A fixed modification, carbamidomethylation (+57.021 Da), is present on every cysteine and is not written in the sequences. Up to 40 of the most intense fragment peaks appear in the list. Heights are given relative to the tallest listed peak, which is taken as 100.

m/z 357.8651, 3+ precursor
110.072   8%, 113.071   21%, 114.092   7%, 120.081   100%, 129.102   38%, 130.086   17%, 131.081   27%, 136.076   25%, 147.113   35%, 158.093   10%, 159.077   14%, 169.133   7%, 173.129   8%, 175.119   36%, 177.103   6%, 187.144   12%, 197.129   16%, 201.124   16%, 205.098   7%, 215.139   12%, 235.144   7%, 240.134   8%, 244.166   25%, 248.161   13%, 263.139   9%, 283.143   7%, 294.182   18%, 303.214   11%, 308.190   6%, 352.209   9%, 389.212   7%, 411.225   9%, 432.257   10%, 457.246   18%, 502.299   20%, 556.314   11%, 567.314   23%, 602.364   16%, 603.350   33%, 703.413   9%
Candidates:
- KEPDAVEKR (90%)
Backbone bonds with an ion: 4 of 8
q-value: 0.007
Organism: Homo sapiens
Fragment assignments: 175.12 [y1], 602.36 [y5], 303.21 [y2], 432.26 [y3], 158.09 [y1-NH3], 240.13 [b2-H2O]

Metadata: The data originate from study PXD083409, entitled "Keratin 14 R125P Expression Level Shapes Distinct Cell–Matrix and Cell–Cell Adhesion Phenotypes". Organism(s): Homo sapiens. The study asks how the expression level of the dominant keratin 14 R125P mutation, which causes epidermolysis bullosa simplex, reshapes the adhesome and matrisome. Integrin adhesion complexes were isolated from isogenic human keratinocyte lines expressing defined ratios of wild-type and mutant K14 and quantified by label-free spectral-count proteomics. Conditions of this sample: material: integrin adhesion complexes from keratinocytes; time: 72 h culture; extract: DTBP-crosslinked integrin adhesion complex isolation, in-gel trypsin digestion. Enzyme used for proteolysis: trypsin. The data come from Q Exactive HF.